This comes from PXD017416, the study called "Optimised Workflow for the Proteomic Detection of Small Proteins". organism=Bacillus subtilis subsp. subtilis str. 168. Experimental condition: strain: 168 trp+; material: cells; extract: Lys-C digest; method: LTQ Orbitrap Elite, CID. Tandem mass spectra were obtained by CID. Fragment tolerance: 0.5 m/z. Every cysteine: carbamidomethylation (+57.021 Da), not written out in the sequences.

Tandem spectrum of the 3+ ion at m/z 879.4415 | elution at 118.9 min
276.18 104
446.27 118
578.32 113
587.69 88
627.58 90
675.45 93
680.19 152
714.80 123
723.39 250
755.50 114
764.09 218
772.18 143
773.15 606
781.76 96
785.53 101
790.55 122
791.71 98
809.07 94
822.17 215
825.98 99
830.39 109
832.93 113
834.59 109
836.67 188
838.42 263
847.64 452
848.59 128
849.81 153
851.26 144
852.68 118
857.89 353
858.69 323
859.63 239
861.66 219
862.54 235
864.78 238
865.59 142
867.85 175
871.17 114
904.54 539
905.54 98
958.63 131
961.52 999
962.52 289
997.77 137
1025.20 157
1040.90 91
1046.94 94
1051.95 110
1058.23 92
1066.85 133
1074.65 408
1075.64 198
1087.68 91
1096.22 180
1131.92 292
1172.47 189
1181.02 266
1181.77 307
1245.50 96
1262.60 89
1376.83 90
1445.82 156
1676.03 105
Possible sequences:
* AVAEALAEAK(carb)DTYSVIGGGDSAAAVEK | good
Mods: carbamylation on K10
Theoretical neutral mass: 2635.2977 Da
Intensity explained: 53%
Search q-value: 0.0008
Protein: Phosphoglycerate kinase (pgk, P40924)
Taxon: Bacillus subtilis
Neutral mass: 2635.303 Da
Peak assignments: y2 (276.18); y4 (446.27); y13^2 (587.69); y7 (675.45); b14-18^2 (723.39); b8 (755.50); b15-18^2 (773.15); y8 (790.55); b16^2 (838.42); y9 (847.64); y9 isotope (848.59); b17-18^2 (857.89); y10 (904.54); y10 isotope (905.54); y11 (961.52); y11 isotope (962.52); b10 or y20-17^2 (997.77); b21^2 (1025.20); y12 (1074.65); y12 isotope (1075.64); b23^2 (1096.22); b24^2 (1131.92); b25^2 (1181.02); b13 (1376.83); b16 (1676.03)